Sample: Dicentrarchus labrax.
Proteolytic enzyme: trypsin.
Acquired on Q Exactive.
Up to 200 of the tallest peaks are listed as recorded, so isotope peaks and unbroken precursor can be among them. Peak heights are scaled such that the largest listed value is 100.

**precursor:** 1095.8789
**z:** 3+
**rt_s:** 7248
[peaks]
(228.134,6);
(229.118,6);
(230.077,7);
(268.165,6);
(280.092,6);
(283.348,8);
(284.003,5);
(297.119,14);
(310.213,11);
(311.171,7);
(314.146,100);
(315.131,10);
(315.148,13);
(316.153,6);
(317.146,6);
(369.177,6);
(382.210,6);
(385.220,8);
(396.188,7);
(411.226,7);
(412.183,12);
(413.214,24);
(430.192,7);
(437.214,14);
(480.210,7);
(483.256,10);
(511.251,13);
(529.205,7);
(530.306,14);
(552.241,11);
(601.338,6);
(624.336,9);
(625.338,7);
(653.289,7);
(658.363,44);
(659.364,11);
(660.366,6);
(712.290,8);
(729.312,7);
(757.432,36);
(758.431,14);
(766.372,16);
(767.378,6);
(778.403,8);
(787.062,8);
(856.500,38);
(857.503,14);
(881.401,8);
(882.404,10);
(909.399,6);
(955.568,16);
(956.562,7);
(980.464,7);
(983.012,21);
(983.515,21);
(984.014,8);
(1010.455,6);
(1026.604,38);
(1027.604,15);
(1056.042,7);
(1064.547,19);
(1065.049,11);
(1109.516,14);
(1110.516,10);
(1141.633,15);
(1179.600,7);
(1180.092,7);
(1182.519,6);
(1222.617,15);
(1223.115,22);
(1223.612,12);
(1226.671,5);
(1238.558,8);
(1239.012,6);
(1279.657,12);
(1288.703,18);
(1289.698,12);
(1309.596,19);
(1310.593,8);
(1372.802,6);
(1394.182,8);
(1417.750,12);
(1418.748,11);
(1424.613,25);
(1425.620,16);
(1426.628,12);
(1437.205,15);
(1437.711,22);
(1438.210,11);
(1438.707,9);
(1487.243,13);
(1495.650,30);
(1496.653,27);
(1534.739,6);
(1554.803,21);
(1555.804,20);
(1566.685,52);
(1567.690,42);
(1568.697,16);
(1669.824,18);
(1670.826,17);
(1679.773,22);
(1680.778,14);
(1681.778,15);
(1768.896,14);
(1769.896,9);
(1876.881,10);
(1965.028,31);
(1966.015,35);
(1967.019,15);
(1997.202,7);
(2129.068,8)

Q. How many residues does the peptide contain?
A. 32 amino acid residues.

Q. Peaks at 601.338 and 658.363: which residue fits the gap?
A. They sit 57.025 apart, and that matches glycine (G) (residue mass 57.021).

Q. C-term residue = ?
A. Arginine (R)

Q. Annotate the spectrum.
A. y6 (530.306) | y7 (601.338) | y8 (658.363) | y9 (757.432) | y10 (856.500) | y11 (955.568) | y12 (1026.604) | y13 (1141.633) | y14 (1288.703) | y15 (1417.750) | y16 (1554.803) | y17 (1669.824) | y18 (1768.896) | y20 (1965.028) | y20++ (983.012) | y21++ (1064.547) | y24++ (1222.617) | y28++ (1437.205) | b3 (314.146) | b4 (413.214) | b7 (729.312) | y21-NH3++ (1056.042) | b3-NH3 (297.119) | b4-NH3 (396.188) | b7-NH3 (712.290) | a4 (385.220) | int(QV) (228.134) | int(DI) (229.118) | int(ND) (230.077) | int(DIS) (316.153) | int(STQ) (317.146) | int(PVVD) (411.226) | int(SNDI) (430.192) | int(STQY) (480.210) | int(DHEF) (529.205) | b3 isotope (315.148) | y8 isotope (659.364) | y8 2nd isotope (660.366) | y9 isotope (758.431) | y10 isotope (857.503) | y20++ isotope (983.515) | y20++ 2nd isotope (984.014) | y12 isotope (1027.604) | y21++ isotope (1065.049) | y24++ isotope (1223.115) | y24++ 2nd isotope (1223.612) | y14 isotope (1289.698) | y15 isotope (1418.748) | y28++ isotope (1437.711) | y28++ 2nd isotope (1438.210) | y28++ 3rd isotope (1438.707) | y16 isotope (1555.804) | y17 isotope (1670.826) | y18 isotope (1769.896)

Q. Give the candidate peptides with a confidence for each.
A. NAQVSNDISTQYPVVDHEFDAVVVGAGGAGLR
Confidence in the match: 0.99
Other contenders: none found
Looks chimeric with: AENPVIAADAEEVDLTDFDR, charge 2, m/z 1095.51; its peaks: b3 (315.131) | b4 (412.183) | y3 (437.214) | b5 (511.251) | y4 (552.241) | b6 (624.336) | y5 (653.289) | y6 (766.372) | y7 (881.401) | y8 (980.464) | y9 (1109.516) | y10 (1238.558) | y11 (1309.596) | y12 (1424.613) | y13 (1495.650) | y14 (1566.685) | y15 (1679.773)